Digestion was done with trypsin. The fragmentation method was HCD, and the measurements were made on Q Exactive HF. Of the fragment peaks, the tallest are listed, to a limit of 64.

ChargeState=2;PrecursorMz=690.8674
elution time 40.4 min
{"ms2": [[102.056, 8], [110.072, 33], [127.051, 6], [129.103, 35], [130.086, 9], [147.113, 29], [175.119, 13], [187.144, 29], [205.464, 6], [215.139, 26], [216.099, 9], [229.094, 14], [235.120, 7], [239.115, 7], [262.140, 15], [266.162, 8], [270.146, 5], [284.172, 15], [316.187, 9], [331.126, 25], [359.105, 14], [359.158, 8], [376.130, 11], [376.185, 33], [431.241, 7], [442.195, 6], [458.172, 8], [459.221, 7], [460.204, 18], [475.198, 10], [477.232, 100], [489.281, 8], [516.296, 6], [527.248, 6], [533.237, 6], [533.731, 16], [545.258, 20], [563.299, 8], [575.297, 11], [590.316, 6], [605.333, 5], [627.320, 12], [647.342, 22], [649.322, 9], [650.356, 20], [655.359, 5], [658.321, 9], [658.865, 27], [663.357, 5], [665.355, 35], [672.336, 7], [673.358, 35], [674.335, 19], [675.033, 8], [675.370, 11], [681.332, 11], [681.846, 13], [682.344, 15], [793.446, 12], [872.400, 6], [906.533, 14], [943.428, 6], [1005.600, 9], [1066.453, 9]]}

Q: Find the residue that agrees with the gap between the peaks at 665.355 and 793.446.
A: The difference is 128.091, which corresponds to lysine (K), residue mass 128.095.

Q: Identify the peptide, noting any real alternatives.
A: (+57.02)-NGM(+15.99)VLKPHFHK - 85%; or other - 15%

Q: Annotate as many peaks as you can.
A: 665.355 is y5+, 129.103 is y1-H2O+, 110.072 is imm(H), 147.113 is y1+, 658.865 is parent-CH4SO++, 284.172 is y2+, 229.094 is b2+, 906.533 is y7+, 359.105 is b3-NH3+, 793.446 is y6+, 376.130 is b3+, 475.198 is b4+, 130.086 is y1-NH3+, 1005.600 is y8+, 266.162 is y2-H2O+, 458.172 is b4-NH3+, 431.241 is y3+, 605.333 is y10++

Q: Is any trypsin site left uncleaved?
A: No.

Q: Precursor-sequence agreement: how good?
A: The computed m/z is 690.8639; the error is therefore +5.1 ppm.

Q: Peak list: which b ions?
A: b2, b3 and b4.